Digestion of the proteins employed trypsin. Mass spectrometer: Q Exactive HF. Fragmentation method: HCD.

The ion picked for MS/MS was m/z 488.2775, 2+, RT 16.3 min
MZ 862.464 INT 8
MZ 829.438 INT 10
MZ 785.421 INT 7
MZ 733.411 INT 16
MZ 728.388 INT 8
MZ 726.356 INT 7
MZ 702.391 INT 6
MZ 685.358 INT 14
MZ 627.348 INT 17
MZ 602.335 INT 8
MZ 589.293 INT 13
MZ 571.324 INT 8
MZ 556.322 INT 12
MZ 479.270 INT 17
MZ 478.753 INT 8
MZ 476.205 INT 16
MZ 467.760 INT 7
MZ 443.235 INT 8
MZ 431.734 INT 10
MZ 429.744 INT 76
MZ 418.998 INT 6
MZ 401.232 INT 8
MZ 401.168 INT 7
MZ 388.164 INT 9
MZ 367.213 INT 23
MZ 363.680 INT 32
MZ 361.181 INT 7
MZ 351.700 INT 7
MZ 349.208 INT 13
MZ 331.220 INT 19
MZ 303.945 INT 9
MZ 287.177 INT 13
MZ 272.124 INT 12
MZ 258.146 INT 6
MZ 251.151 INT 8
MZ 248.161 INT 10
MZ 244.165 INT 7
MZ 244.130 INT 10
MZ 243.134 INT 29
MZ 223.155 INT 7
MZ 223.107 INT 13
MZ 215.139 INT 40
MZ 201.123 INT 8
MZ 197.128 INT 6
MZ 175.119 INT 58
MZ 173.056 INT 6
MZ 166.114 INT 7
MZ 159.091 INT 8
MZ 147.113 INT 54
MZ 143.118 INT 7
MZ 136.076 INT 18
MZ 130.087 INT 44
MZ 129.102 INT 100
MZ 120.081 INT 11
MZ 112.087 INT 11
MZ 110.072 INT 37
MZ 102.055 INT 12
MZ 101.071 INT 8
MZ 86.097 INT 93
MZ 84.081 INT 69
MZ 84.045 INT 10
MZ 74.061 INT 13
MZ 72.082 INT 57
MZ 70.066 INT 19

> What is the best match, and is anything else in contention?
LEIRDTTK (prob. 99%)

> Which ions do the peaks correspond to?
m/z 74.061: immonium T
m/z 84.045: immonium E-H2O
m/z 84.081: immonium K-NH3
m/z 86.097: immonium L/I
m/z 102.055: immonium E
m/z 112.087: immonium R-NH3
m/z 129.102: y(1)-H2O
m/z 130.087: y(1)-NH3
m/z 147.113: y(1)
m/z 215.139: a(2)
m/z 243.134: b(2)
m/z 248.161: y(2)
m/z 349.208: y(3)
m/z 367.213: y(6)++
m/z 431.734: y(7)++
m/z 479.270: precursor-H2O++
m/z 627.348: b(5)
m/z 728.388: b(6)
m/z 829.438: b(7)
m/z 862.464: y(7)

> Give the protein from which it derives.
Titin (Ttn, A2ASS6), residues 9400 to 9407.

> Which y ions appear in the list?
y1, y2, y3, y6 and y7.

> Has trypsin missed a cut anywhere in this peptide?
The missed-cleavage count is 1, with no cut after R4.

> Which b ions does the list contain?
b2, b5, b6 and b7.